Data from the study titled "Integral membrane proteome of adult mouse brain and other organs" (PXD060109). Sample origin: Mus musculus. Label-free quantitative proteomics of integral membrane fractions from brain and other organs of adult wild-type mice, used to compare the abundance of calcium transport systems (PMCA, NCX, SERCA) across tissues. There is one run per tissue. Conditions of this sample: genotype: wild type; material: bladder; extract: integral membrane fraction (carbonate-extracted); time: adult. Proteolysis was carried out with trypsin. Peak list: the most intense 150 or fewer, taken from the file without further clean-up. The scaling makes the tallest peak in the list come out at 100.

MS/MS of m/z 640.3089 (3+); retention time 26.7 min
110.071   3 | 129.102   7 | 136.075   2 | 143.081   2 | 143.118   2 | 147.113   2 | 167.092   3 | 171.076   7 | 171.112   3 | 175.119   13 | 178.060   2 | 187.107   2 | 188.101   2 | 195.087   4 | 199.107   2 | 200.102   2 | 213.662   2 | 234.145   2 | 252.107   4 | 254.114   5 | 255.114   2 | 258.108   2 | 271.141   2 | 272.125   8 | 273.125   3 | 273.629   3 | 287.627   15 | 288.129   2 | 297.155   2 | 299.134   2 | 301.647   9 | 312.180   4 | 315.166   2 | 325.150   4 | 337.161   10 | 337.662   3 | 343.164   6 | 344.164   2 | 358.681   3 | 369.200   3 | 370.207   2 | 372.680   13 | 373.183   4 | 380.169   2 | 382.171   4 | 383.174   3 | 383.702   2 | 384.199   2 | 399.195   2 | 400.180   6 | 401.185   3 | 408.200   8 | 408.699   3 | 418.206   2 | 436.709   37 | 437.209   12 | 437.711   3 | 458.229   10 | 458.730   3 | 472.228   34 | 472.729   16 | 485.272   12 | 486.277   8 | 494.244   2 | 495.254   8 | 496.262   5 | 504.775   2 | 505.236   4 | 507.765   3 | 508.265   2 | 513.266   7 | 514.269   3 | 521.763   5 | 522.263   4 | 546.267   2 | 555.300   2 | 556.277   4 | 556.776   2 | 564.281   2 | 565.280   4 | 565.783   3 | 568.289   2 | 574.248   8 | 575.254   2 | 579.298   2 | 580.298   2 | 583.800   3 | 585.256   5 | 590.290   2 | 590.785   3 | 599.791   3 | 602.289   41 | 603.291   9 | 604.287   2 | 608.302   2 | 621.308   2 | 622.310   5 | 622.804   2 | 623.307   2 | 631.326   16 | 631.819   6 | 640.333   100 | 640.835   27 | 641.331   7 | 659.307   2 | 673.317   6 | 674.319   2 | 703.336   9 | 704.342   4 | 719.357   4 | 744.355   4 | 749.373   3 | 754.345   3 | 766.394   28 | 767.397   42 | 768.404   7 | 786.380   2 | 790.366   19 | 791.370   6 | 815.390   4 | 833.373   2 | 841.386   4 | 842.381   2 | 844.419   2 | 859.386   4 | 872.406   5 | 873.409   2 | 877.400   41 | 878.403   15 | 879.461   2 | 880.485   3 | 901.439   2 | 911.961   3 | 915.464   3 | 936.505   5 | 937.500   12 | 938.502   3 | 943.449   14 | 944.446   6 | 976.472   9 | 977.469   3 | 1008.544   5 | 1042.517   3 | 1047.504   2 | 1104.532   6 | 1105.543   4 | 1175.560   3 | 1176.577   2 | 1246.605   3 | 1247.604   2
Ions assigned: y1 +R at 175.119, y3 +NE at 418.206, y4 +S at 505.236, y5 +P at 602.289, y5++ at 301.647, y6 +T at 703.336, y7 +S at 790.366, y8 +S at 877.400, y9 +V at 976.472, y10 +A at 1047.504, y11 +G at 1104.532, y12 +A at 1175.560, y13 +A at 1246.605, b2 +GH at 195.087, b4 +QG at 380.169, b5 +H(+57.02) at 574.248, b5++ at 287.627, b6 +V at 673.317, b6++ at 337.161, b7 +A at 744.355, b7++ at 372.680, b8 +A at 815.390, b8++ at 408.200, b9 +G at 872.406, b9++ at 436.709, b10 +A at 943.449, b10++ at 472.228, b11 +V at 1042.517, b11++ at 521.763, b12++ +S at 565.280, y5-NH3 at 585.256, y6-H2O++ at 343.164, y8-H2O at 859.386, b8-H2O++ at 399.195, b12-H2O++ at 556.277, b13-H2O++ at 599.791, a2 at 167.092, a9 at 844.419, int AA at 143.081, int VA-CO at 143.118, int VA at 171.112, int VS at 187.107, int TP at 199.107, int AAG at 200.102, int GH(+57.02) at 252.107, int AAGA at 271.141, int PSN at 299.134, int GAVS at 315.166, int TPSN at 400.180, immonium H at 110.071, b5++ iso1 at 288.129, b6++ iso1 at 337.662, b7++ iso1 at 373.183, int TPSN iso1 at 401.185, b8++ iso1 at 408.699, b9++ iso1 at 437.209, b9++ iso2 at 437.711, b10++ iso1 at 472.729, b11++ iso1 at 522.263, b12-H2O++ iso1 at 556.776, b12++ iso1 at 565.783, b5 iso1 at 575.254, y5 iso1 at 603.291, b6 iso1 at 674.319, y6 iso1 at 704.342, y7 iso1 at 791.370, b9 iso1 at 873.409, y8 iso1 at 878.403, b10 iso1 at 944.446, y9 iso1 at 977.469, y11 iso1 at 1105.543, y13 iso1 at 1247.604
Plausible peptides:
#1 GHQGH(+57.02)VAAGAVSSTPSNER 0.45
#2 GH(+57.02)QGHVAAGAVSSTPSNER 0.15
#3 (+57.02)-GHQGHVAAGAVSSTPSNER 0.10
#4 something else 0.30
The peaks do not settle the modification site.
Precursor neutral mass: 1917.905 Da